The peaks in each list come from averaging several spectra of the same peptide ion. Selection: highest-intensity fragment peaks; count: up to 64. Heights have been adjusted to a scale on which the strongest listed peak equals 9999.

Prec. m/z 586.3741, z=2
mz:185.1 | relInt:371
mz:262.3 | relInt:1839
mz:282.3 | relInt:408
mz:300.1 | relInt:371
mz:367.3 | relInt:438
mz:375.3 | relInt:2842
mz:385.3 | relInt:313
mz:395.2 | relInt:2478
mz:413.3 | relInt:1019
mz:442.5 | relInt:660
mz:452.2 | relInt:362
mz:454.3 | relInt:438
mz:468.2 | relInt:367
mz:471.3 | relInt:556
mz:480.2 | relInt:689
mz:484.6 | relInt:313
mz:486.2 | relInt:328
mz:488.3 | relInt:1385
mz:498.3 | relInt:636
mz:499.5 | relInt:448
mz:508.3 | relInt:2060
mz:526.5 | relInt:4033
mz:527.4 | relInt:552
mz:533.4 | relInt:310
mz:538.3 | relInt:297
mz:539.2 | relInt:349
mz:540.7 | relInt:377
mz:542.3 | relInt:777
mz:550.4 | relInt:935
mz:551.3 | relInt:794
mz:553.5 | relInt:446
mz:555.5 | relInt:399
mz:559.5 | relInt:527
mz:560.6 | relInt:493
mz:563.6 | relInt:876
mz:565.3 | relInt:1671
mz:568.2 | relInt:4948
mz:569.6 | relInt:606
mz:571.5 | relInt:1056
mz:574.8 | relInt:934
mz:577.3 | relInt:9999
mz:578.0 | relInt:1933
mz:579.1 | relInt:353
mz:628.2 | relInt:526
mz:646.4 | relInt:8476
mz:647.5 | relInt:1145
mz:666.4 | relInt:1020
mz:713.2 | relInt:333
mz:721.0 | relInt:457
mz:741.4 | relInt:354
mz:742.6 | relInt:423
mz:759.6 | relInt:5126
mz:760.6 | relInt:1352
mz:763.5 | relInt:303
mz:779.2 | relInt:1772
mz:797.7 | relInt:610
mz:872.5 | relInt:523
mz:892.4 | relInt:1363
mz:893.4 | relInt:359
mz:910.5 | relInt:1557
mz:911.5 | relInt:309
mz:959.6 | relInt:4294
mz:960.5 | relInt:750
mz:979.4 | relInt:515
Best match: VLSIIGTLLSR (confidence 0.99)
Modifications: none; Chemical formula: C53H98N14O15; Bonds covered: 7 of 10; From protein: CDP-diacylglycerol--glycerol-3-phosphate 3-phosphatidyltransferase (pgs1, Q9HDW1)
Interpreted peaks: {"577.3": "precursor-H2O++", "646.4": "y6+", "759.6": "y7+", "959.6": "y9+", "526.5": "b5+", "375.3": "y3+", "395.2": "b4-H2O+", "508.3": "b5-H2O+", "262.3": "y2+", "565.3": "b6-H2O+", "910.5": "b9+", "488.3": "y4+", "760.6": "y7+ iso1", "647.5": "y6+ iso1", "666.4": "b7-H2O+", "413.3": "b4+", "960.5": "y9+ iso1", "527.4": "b5+ iso1", "872.5": "y8+", "282.3": "b3-H2O+", "185.1": "a2+", "741.4": "y7-H2O+", "385.3": "a4+", "911.5": "b9+ iso1"}

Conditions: organism=Schizosaccharomyces pombe. How were the ions fragmented? By CID. Expect fragment mass errors of up to 0.5 m/z.